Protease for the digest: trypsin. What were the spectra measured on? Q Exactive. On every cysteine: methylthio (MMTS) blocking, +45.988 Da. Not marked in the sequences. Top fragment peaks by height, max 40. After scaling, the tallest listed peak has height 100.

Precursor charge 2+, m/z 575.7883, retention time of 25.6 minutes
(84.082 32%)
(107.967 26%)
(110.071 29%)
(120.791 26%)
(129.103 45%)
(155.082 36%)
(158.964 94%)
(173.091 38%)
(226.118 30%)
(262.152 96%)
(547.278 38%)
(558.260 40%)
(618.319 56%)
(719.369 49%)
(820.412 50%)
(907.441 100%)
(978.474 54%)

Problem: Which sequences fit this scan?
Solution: ATASTTASSTPR
Estimated confidence: 99%

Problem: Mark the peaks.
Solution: y5 at 547.278 | y6 at 618.319 | y7 at 719.369 | y8 at 820.412 | y9 at 907.441 | y10 at 978.474 | b2 at 173.091 | b2-H2O at 155.082 | b3-H2O at 226.118